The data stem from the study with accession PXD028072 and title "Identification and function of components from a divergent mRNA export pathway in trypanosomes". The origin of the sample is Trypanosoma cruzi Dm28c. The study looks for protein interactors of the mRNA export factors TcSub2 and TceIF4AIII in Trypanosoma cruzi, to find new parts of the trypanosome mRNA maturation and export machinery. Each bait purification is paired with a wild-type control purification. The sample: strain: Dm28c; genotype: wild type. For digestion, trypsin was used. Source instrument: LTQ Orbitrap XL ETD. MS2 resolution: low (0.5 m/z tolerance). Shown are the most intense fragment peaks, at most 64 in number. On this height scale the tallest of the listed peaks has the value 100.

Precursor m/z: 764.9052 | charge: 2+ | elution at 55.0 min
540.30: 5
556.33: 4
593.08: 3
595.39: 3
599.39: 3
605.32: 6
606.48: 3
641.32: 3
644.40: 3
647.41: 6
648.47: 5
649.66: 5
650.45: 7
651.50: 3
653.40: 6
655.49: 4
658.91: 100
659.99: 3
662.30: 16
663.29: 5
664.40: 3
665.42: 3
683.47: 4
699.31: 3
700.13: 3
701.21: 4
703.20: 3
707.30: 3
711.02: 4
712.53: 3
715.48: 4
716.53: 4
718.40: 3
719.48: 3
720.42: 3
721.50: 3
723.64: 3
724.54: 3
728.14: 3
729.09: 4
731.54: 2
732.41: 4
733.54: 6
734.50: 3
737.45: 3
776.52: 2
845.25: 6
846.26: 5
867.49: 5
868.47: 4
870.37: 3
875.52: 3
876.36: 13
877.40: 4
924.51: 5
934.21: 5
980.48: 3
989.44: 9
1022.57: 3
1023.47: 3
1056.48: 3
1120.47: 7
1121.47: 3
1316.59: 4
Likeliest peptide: VLPVMLDVGTNNEK (firm)
Theoretical neutral mass: 1527.7967 Da
Precursor mass error: -0.5 ppm
Share of listed intensity explained: 53%
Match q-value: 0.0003
From protein: Malic enzyme (TCDM_00812, V5BAP6)
Residues: 110-123
Organism: Trypanosoma cruzi
Stretches of unproven order: V1-L2, P3-V4, D7-V8, T10-K14
Matched peaks: b5 = 540.30 | y5 = 605.32 | y5 isotope = 606.48 | b6 = 653.40 | y12++ = 658.91 | y6 = 662.30 | y6 isotope = 663.29 | b8 = 867.49 | b8 isotope = 868.47 | y8 = 876.36 | y8 isotope = 877.40 | b9 = 924.51 | y9 = 989.44 | y10 = 1120.47 | y10 isotope = 1121.47 | y12 = 1316.59